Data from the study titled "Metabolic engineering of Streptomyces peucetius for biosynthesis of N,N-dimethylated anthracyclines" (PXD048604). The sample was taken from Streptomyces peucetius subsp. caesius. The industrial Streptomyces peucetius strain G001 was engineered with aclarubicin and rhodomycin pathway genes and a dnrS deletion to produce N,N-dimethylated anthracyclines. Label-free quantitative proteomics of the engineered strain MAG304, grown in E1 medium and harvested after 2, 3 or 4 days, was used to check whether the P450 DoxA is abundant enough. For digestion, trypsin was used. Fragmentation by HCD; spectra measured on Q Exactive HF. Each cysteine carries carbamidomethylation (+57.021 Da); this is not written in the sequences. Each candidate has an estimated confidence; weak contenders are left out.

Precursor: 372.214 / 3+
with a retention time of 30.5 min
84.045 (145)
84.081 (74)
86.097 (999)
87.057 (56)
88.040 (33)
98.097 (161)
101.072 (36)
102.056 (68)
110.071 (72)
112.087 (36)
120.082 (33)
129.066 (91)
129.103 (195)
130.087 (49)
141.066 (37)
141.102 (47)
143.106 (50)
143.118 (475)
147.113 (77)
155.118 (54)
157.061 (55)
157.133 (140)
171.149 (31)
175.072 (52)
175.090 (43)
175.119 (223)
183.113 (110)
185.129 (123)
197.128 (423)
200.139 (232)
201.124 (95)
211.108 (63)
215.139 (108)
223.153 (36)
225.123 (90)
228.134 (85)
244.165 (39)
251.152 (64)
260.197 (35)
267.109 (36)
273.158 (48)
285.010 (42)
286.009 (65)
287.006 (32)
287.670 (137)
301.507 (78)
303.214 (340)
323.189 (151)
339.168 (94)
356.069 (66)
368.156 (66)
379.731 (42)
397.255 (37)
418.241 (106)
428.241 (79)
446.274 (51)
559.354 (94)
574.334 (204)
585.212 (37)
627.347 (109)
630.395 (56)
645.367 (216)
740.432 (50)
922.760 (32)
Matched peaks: y1 (175.12) | y2 (303.21) | y3 (418.24) | y5 (574.33) | y5++ (287.67) | y6 (645.37) | y6++ (323.19) | y7++ (379.73) | y7-H2O (740.43) | y8-NH3++ (428.24) | b2-H2O (225.12) | b3-H2O (339.17) | a1 (102.06) | a2 (215.14) | AG-CO internal (101.07) | AG internal (129.07) | LA-CO internal (157.13) | LA internal (185.13) | LN-CO internal (200.14) | LN internal (228.13) | immonium E-H2O (84.05) | immonium K-NH3 (84.08) | immonium L/I (86.10) | immonium N (87.06) | immonium D (88.04) | immonium R-NH3 (112.09)
Putative IDs: {"ELNLAGVDKR": 0.99}
Chemical formula: C47H83N15O16
Matched intensity: 56%
Bond coverage: 6 of 9
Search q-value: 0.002
Neutral mass: 1113.620 Da
Residues whose order the peaks leave open: E1-N3, G6-V7